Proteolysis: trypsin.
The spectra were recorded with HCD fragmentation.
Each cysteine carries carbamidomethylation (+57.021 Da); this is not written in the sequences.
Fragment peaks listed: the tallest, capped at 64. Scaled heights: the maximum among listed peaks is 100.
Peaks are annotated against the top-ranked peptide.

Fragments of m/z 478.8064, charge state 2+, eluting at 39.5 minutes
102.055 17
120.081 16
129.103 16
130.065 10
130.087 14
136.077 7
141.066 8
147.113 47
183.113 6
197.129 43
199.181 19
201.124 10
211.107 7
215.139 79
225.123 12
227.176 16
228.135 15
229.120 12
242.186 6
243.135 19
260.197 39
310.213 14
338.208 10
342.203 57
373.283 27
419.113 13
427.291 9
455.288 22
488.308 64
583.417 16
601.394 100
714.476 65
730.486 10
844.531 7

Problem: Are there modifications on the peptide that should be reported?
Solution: No reportable modification.

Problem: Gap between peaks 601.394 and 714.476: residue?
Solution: The gap amounts to 113.082; the matching residue is leucine or isoleucine (L/I) at residue mass 113.084.

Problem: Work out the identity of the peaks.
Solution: 147.113 (y1 +K), 260.197 (y2 +L), 373.283 (y3 +I), 488.308 (y4 +D), 601.394 (y5 +L), 714.476 (y6 +I), 243.135 (b2 +EL), 129.103 (y1-H2O), 130.087 (y1-NH3), 242.186 (y2-H2O), 225.123 (b2-H2O), 338.208 (b3-H2O), 102.055 (a1), 215.139 (a2), 199.181 (internal LI-CO), 201.124 (internal LD-CO), 227.176 (internal LI), 229.120 (internal LD), 342.203 (internal ILD), 455.288 (internal LILD)

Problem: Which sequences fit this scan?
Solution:
  ELILDILK	99%

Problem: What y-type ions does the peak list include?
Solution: y1, y2, y3, y4, y5 and y6.

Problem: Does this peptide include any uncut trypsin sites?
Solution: Missed sites: 0.

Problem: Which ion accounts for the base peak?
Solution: Ion: y5. m/z: 601.394. Corresponds to the last 5 residues (LDILK), charge 1+.